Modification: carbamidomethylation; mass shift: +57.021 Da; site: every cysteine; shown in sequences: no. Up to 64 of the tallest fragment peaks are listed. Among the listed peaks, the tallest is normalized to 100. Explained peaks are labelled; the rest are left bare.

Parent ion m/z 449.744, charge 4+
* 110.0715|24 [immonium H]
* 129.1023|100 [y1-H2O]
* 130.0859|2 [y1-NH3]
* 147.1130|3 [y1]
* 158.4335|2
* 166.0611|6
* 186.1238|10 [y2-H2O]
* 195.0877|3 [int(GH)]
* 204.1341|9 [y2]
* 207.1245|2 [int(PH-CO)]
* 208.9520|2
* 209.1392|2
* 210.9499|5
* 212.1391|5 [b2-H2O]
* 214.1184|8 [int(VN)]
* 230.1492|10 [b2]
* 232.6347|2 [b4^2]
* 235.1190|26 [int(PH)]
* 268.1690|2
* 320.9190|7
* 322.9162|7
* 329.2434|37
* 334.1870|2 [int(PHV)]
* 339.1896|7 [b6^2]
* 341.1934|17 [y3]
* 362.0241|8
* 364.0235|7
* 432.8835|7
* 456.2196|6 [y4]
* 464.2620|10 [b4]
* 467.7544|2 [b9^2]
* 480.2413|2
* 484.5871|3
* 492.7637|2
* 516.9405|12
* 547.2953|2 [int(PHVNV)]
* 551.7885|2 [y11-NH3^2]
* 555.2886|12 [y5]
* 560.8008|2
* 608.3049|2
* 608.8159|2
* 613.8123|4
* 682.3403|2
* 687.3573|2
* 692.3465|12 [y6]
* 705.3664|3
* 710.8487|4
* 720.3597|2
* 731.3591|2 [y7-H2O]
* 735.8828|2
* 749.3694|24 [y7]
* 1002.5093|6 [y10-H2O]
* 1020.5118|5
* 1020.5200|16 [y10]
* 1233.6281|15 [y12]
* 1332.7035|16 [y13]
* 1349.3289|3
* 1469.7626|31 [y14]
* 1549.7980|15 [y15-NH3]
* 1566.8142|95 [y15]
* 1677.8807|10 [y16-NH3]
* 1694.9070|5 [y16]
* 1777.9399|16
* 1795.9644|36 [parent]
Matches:
* TKPHVNVGTIGHVDHGK (secure, 99%)
Modified residues: none
Calculated mass: 1794.9489 Da
Intensity explained: 77%
Bond coverage: 15 of 16
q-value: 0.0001
From protein: Elongation factor Tu (tufA, P0A6N3)
Position in protein: 9-25
Species: Escherichia coli
Precursor neutral mass: 1794.947 Da
Order not shown by the fragments: G8-T9

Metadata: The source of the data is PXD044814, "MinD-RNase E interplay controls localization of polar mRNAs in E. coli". Biological source: Escherichia coli. Sample details: strain: chi1488 (minicell-producing); material: minicells (cell poles); extract: anti-GFP pull-down of MS2-GFP-bound RNA, on-bead tryptic digest. Proteins were proteolysed with trypsin. The instrument used was Q Exactive Plus. Where isotope peaks gave a fragment's charge, it was converted to its singly charged m/z.